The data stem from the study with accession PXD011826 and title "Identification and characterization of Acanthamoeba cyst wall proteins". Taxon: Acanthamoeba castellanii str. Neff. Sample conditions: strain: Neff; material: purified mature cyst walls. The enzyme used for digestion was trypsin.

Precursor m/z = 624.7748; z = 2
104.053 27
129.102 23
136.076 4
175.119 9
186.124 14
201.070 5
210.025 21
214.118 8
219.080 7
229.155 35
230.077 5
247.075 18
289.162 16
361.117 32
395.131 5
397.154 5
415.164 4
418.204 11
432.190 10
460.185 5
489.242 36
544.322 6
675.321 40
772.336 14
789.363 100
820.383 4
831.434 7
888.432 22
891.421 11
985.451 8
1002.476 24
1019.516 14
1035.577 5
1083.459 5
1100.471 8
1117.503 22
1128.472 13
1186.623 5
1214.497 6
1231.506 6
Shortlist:
1. MDNVNWAENR: almost certain, 99%
PTMs: none | Theoretical neutral mass: 1247.5353 Da | Precursor error: -0.2 ppm | Intensity explained: 70% | Backbone bonds with an ion: 9 of 9
Identified fragments: 104.053 M immonium | 175.119 y1 | 186.124 int. NV-CO | 214.118 int. NV | 219.080 a2 | 230.077 int. DN | 247.075 b2 | 289.162 y2 | 361.117 b3 | 418.204 y3 | 432.190 a4 | 460.185 b4 | 489.242 y4 | 675.321 y5 | 772.336 y6-NH3 | 789.363 y6 | 888.432 y7 | 985.451 y8-NH3 | 1002.476 y8 | 1100.471 y9-NH3 | 1117.503 y9